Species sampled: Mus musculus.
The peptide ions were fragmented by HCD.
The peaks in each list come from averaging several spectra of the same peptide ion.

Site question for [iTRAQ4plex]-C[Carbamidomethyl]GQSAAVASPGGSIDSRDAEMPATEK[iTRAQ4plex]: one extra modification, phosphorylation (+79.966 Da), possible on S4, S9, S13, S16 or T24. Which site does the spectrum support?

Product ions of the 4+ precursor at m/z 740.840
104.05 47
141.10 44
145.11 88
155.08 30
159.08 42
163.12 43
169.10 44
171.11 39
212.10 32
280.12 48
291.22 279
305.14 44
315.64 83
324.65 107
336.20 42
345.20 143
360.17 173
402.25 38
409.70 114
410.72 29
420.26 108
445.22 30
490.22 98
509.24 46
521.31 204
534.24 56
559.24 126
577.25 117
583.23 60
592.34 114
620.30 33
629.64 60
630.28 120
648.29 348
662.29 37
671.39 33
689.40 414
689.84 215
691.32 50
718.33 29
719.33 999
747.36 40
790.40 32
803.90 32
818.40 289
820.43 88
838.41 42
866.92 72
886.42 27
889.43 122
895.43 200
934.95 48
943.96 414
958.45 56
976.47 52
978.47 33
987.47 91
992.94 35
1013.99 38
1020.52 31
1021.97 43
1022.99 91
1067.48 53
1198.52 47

The assignment to S13 agrees with y11++ at 689.84, y12++ at 747.36 and y13++ at 803.90, while the assignment to S16 does not. Agreement with y17+++ at 662.29, b9 at 976.47 and y17++ at 992.94 is found for S13 but not for S9. Localization to S13 is in line with b5 at 648.29, b6 at 719.33 and b7 at 818.40; localization to S4 is not. Site: S13. Peptide: [iTRAQ4plex]-C[Carbamidomethyl]GQSAAVASPGGS[Phospho]IDSRDAEMPATEK[iTRAQ4plex].

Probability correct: 98%
Fragment assignments: Imm-M = 104.05, PA-CO internal = 141.10, cleaved tag = 145.11, PG internal = 155.08, SA internal = 159.08, PA internal = 169.10, AV internal = 171.11, PGG internal = 212.10, y1 = 291.22, b1 = 305.14, y5-H2O++ = 336.20, y5++ = 345.20, y2-H2O = 402.25, y6++ = 410.72, y2 = 420.26, b3 = 490.22, y3 = 521.31, b4-H2O = 559.24, b4 = 577.25, y4 = 592.34, a5 = 620.30, b5-H2O = 630.28, b5 = 648.29, y17+++ = 662.29, y5-H2O = 671.39, y5 = 689.40, y11++ = 689.84, b6 = 719.33, y12++ = 747.36, a7 = 790.40, y13++ = 803.90, b7 = 818.40, y6 = 820.43, y14-H3PO4++ = 838.41, y15-H3PO4++ = 866.92, b8 = 889.43, y16-H3PO4++ = 895.43, y17-H3PO4++ = 943.96, b9-H2O = 958.45, b9 = 976.47, y18-H3PO4++ = 987.47, y17++ = 992.94, y8 = 1020.52, b20-H3PO4++ = 1021.97, y19-H3PO4++ = 1022.99